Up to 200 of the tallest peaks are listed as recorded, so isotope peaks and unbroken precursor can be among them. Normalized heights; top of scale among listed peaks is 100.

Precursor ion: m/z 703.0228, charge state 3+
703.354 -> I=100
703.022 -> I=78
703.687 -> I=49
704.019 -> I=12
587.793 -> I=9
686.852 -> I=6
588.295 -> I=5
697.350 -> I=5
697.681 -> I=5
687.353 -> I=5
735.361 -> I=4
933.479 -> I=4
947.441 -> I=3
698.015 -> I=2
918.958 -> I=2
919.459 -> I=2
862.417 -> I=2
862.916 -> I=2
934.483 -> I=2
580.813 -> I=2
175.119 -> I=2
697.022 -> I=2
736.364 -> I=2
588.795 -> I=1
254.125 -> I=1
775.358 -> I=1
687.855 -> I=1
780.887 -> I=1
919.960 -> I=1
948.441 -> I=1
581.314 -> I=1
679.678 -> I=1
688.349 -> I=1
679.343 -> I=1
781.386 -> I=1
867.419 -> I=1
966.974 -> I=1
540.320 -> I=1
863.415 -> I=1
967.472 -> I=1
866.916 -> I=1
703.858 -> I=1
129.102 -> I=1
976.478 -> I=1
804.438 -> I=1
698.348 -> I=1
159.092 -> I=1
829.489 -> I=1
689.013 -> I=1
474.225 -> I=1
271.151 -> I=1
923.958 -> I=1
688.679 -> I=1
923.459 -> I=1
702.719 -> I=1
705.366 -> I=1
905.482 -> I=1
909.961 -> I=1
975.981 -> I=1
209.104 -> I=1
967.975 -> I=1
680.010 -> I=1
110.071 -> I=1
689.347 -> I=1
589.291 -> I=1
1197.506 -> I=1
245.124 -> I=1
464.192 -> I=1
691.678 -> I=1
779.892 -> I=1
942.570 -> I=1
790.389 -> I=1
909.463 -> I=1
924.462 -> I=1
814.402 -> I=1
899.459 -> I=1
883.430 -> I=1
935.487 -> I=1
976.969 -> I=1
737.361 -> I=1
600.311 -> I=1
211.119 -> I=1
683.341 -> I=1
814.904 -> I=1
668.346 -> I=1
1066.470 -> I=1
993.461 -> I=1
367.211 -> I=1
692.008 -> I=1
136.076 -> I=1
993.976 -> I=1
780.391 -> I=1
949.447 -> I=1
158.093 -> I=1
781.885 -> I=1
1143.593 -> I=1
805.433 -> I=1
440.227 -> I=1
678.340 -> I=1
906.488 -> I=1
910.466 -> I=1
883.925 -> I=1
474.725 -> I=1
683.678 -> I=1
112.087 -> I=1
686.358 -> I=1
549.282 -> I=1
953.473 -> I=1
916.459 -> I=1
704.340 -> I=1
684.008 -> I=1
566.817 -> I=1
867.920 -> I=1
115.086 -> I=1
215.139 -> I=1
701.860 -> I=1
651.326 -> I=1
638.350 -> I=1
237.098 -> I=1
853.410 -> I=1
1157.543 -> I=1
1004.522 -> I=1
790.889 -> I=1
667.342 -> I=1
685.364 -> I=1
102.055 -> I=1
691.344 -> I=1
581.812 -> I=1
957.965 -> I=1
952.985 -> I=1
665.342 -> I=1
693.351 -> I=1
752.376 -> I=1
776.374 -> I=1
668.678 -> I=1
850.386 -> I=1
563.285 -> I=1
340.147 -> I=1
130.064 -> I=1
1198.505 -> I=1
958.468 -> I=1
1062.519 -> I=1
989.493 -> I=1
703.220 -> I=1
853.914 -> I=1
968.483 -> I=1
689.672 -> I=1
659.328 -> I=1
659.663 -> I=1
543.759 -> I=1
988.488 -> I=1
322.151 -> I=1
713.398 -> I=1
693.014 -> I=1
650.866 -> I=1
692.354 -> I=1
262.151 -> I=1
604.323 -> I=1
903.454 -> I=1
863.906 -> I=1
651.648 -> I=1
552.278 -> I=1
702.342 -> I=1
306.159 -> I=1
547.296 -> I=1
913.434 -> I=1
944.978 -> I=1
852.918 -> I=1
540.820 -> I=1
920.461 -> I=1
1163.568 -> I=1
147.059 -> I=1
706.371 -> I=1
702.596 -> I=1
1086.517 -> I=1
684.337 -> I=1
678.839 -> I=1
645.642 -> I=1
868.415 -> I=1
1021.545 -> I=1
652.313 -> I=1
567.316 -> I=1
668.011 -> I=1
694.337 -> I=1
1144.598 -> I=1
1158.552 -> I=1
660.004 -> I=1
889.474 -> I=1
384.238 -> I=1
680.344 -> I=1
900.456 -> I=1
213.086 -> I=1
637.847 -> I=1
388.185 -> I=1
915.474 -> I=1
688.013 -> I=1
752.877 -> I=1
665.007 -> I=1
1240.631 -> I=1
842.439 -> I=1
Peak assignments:
y1 +R 175.12
y2 +S 262.15
y4 +C(+71.04)I 549.28
y5 +W 735.36
y6 +D 850.39
y7 +P 947.44
y7++ 474.23
y8++ +R 552.28
y9++ +A 587.79
y10++ +E 652.31
y12++ +TV 752.38
y13++ +G 780.89
y14++ +Y 862.42
y15++ +I 918.96
y16+++ +R 665.01
b2 +NR 271.15
b3 +I 384.24
b4 +Y 547.30
b5 +G 604.32
b6 +T 705.37
b7 +V 804.44
b8 +E 933.48
b9 +A 1004.52
b10++ +R 580.81
b12++ +PD 686.85
b13++ +W 779.89
b14++ +C(+71.04) 866.92
b15++ +I 923.46
b16++ +S 966.97
y1-NH3 158.09
y2-NH3 245.12
y8-NH3 1086.52
y8-NH3++ 543.76
y9-NH3 1157.54
y14-H2O++ 853.41
y15-H2O++ 909.96
y16-NH3++ 988.49
b2-NH3 254.13
b3-NH3 367.21
b8-H2O 915.47
b8-NH3 916.46
b10-NH3 1143.59
b12-NH3++ 678.34
b16-H2O++ 957.97
a8 905.48
p-H2O+++ 697.02
p-NH3+++ 697.35
p+++ 703.02
int(PD) 213.09
int(ARPD) 440.23
imm. E 102.06
imm. R-NH3 112.09
imm. Y 136.08
imm. W 159.09
y7++ iso1 474.73
b10++ iso1 581.31
b10++ iso2 581.81
y9++ iso1 588.30
y9++ iso2 588.80
y16+++ iso1 665.34
b12-NH3++ iso1 678.84
b12++ iso1 687.35
b12++ iso2 687.86
p-NH3+++ iso1 697.68
p-NH3+++ iso2 698.02
p-NH3+++ iso3 698.35
p+++ iso1 703.35
p+++ iso2 703.69
p+++ iso3 704.02
b6 iso1 706.37
y5 iso1 736.36
y5 iso2 737.36
y12++ iso1 752.88
b13++ iso1 780.39
y13++ iso1 781.39
y13++ iso2 781.89
y14-H2O++ iso1 853.91
y14++ iso1 862.92
y14++ iso2 863.42
b14++ iso1 867.42
b14++ iso2 867.92
b14++ iso3 868.42
a8 iso1 906.49
y15-H2O++ iso1 910.47
y15++ iso1 919.46
y15++ iso2 919.96
y15++ iso3 920.46
b15++ iso1 923.96
b15++ iso2 924.46
b8 iso1 934.48
b8 iso2 935.49
y7 iso1 948.44
y7 iso2 949.45
b16-H2O++ iso1 958.47
b16++ iso1 967.47
b16++ iso2 967.98
b16++ iso3 968.48
b10-NH3 iso1 1144.60
y9-NH3 iso1 1158.55
Plausible peptides:
1) NRIYGTVEARPDWC(+71.04)ISR (highly likely, 90%)
Calculated monoisotopic mass: 2106.0429 Da | Intensity explained: 90% | Backbone bonds with an ion: 16 of 16 | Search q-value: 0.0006 | Protein's organism: Akkermansia muciniphila | Neutral mass: 2106.047 Da

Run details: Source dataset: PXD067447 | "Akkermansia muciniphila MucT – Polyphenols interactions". Organism: Akkermansia muciniphila ATCC BAA-835. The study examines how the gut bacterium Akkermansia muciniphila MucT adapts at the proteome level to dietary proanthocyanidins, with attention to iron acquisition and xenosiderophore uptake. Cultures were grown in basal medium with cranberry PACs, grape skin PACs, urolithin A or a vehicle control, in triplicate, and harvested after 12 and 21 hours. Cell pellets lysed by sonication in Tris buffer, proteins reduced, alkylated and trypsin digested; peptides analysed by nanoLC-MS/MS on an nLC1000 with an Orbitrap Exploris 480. Conditions of this sample: strain: MucT (ATCC BAA-835); material: cells; medium: basal medium; treatment: vehicle control; time: 12 h. Cleavage enzyme: trypsin. Peptides were fragmented with HCD and the spectra were recorded on Orbitrap Exploris 480.